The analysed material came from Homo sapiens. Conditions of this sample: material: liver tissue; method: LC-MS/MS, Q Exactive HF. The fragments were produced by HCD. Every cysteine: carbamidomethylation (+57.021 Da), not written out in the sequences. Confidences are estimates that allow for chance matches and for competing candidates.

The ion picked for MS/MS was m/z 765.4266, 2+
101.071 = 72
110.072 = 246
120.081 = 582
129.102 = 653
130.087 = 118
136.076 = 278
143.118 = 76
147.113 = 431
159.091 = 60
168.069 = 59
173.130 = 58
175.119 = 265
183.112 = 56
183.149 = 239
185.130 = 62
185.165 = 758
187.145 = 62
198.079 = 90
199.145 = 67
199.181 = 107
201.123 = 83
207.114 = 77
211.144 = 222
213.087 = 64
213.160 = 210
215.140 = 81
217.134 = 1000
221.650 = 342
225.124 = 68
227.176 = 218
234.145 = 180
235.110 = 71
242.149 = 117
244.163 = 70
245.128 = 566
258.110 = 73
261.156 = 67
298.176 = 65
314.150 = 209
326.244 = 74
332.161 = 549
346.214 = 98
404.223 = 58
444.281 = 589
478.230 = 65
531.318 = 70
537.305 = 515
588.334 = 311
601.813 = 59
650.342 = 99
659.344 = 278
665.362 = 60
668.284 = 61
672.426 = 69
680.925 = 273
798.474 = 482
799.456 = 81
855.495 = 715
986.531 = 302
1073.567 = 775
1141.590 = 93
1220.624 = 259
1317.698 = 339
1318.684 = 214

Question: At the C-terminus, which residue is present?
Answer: The residue is lysine (K).

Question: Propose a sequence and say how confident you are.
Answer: VIPFSMGPLGSPLSK
Estimated probability: 99%

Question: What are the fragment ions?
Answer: 120.081 F immonium; 129.102 y1-H2O; 130.087 y1-NH3; 147.113 y1; 173.130 LS-CO internal; 183.112 LS-H2O internal; 183.149 IP-CO internal; 185.165 a2; 201.123 LS internal; 207.114 FS-CO internal; 211.144 IP internal; 213.160 b2; 217.134 PF-CO internal; 234.145 y2; 235.110 FS internal; 245.128 PF internal; 298.176 SPL internal; 314.150 PFS-H2O internal; 332.161 PFS internal; 444.281 y4; 531.318 y5; 588.334 y6; 601.813 y12-H2O(2+); 650.342 y13-H2O(2+); 659.344 y13(2+); 798.474 y8; 855.495 y9; 986.531 y10; 1073.567 y11; 1220.624 y12; 1317.698 y13